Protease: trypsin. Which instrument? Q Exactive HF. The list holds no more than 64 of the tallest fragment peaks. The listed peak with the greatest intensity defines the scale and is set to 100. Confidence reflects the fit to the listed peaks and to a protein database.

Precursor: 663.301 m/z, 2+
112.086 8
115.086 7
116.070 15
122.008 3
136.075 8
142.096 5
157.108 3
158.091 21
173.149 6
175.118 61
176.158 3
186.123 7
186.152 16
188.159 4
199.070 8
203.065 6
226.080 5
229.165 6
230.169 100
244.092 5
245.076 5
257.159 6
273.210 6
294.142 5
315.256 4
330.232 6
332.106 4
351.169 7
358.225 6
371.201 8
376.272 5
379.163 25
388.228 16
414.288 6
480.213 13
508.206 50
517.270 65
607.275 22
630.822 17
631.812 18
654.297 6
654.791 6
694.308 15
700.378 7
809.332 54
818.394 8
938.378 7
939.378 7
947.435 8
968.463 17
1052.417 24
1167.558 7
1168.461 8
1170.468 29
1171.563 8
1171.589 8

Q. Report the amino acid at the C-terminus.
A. Arginine, i.e. R.

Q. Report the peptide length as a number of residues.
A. 9 residues in total.

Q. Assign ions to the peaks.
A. 175.118 is y1, 388.228 is y3, 517.270 is y4, 818.394 is y7, 947.435 is y8, 379.163 is b1, 508.206 is b2, 607.275 is b3, 694.308 is b4, 809.332 is b5, 938.378 is b6, 1052.417 is b7, 157.108 is y1-H2O, 158.091 is y1-NH3, 257.159 is y2-NH3, 371.201 is y3-NH3, 351.169 is a1, 480.213 is a2, 654.297 is p-H2O²⁺, 654.791 is p-NH3²⁺, 203.065 is int SD, 226.080 is int EN-H2O, 244.092 is int EN, 245.076 is int DE, 332.106 is int SDE, 112.086 is R-NH3 immonium, 230.169 is intact tag, 939.378 is b6 isotope

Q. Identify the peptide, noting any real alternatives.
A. [+229.1629]-C[+45.9877]EVSDENVR, 0.99

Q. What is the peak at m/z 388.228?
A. mz=388.228; ion=y3; description=the last 3 residues (NVR), charge 1+

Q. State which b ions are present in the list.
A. b1, b2, b3, b4, b5, b6 and b7.

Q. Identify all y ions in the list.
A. y1, y3, y4, y7 and y8.

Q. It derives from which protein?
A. Myosin-binding protein C, cardiac-type (Mybpc3, O70468, Mus musculus), residues 562 to 570 (not unique: other genes encoding it, 1).